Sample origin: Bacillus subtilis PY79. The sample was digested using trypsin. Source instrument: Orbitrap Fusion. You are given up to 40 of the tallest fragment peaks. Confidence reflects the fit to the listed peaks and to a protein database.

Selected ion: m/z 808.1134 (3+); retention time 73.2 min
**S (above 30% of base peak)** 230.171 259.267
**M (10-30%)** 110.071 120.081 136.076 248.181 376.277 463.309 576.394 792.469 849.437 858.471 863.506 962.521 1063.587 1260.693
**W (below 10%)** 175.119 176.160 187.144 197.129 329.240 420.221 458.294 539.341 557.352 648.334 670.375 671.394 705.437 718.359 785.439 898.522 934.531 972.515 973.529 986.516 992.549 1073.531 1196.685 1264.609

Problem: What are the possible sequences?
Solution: M(+15.99)NK(+229.16)TELINAVAEASELSK(+229.16)
Posterior probability: 99%

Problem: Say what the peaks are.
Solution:
- 376.277: y1
- 463.309: y2
- 576.394: y3
- 705.437: y4
- 792.469: y5
- 863.506: y6
- 992.549: y7
- 1063.587: y8
- 849.437: b5
- 962.521: b6
- 1260.693: b9
- 785.439: b5-CH4SO
- 898.522: b6-CH4SO
- 1196.685: b9-CH4SO
- 934.531: a6
- 230.171: whole tag

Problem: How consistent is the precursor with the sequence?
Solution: Theoretical m/z 808.1136; mass error -0.3 ppm.

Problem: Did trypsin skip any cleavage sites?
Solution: Yes, 1: after K3.

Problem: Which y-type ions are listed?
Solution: y1, y2, y3, y4, y5, y6, y7 and y8.